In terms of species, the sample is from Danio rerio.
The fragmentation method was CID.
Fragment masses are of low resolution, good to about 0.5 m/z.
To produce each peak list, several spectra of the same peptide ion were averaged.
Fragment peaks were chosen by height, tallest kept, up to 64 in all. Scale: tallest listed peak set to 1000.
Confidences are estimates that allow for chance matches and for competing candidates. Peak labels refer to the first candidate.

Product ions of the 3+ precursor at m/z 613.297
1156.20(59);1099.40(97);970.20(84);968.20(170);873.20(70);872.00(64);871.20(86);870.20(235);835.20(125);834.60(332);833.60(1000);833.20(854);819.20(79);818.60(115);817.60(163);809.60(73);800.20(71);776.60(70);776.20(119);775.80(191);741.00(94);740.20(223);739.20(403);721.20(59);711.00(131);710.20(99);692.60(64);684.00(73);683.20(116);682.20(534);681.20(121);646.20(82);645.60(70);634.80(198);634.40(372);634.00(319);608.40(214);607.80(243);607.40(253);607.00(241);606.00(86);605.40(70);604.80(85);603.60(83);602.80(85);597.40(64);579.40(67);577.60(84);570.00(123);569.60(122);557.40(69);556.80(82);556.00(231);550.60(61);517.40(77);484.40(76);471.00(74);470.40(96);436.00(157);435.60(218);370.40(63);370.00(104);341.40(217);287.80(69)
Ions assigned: 833.60 y15++; 682.20 y6; 739.20 y7; 607.40 precursor-H2O+++; 870.20 y8; 556.00 y15+++; 740.20 y7 isotope; 435.60 y8++; 775.80 y14++; 968.20 b9; 817.60 b15++; 569.60 b11-H2O++; 683.20 y6 isotope; 370.00 y7++; 710.20 y13++; 1099.40 b10; 871.20 y8 isotope; 577.60 y11++; 646.20 y12++; 287.80 b3; 692.60 b13++; 1156.20 b11; 721.20 y7-H2O
Putative IDs: {"TADMEHLGIMGPMIHGK": 0.99}
Mods: none | Monoisotopic mass: 1836.8685 Da